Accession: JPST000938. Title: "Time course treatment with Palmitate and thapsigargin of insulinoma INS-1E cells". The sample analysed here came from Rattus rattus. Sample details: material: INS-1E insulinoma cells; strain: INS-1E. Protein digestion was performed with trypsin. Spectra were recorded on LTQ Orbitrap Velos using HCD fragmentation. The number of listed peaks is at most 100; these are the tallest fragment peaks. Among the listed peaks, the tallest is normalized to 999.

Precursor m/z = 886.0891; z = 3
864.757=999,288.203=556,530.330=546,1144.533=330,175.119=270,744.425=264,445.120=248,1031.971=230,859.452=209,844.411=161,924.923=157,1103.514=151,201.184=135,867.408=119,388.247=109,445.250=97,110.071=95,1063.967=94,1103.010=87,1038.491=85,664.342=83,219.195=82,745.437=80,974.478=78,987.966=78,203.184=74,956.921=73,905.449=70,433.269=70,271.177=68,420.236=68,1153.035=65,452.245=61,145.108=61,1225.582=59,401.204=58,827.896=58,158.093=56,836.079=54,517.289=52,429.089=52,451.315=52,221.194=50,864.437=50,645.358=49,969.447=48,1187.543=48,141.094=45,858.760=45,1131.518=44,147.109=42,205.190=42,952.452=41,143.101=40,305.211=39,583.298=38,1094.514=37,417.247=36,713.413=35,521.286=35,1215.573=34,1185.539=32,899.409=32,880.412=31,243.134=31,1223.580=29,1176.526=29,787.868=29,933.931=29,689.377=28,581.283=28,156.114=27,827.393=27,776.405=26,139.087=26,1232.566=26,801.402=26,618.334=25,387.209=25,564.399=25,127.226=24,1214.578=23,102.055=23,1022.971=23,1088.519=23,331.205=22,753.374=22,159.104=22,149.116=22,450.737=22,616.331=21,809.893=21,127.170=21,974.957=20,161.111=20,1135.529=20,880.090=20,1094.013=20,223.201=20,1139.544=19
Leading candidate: [iTRAQ8plex]-M[Oxidation]ETASELGREEEDDVDLELR
Confidence: 99%
Modified residues: an iTRAQ 8-plex tag on the N-terminus and oxidation on M1 | Calculated mass: 2655.2488 Da | Matched intensity: 58% | Bond coverage: 17 of 19 | Protein match: Pre-mRNA-splicing factor SYF1 (Xab2, Q99PK0) | Position in protein: 311-330 | Measured neutral mass: 2655.245 Da
Assigned peaks:
immonium E 102.055
y1-17 158.093
y1 175.119
internal EL 243.134
y2-17 271.177
y2 288.203
cleaved tag 305.211
internal ASEL 401.204
y3 417.247
b1 452.245
b2-64 517.289
y4 530.330
b3-64 618.334
y5 645.358
b4-64 689.377
y6 744.425
y6 13C 745.437
b4 753.374
b5-64 776.405
y13^2 787.868
y14^2 844.411
y7 859.452
prec-64^3 864.757
prec-18^3 880.090
prec-17^3 880.412
b13^2 899.409
b6-64 905.449
y16^2 952.452
b14^2 956.921
b6 969.447
y8 974.478
y17^2 987.966
y18^2 1038.491
b16^2 1063.967
y19-18^2 1094.013
y19-18^2 13C 1094.514
y19^2 1103.010
y9 1103.514
b8 1139.544
b18-17^2 1176.526
y10 1232.566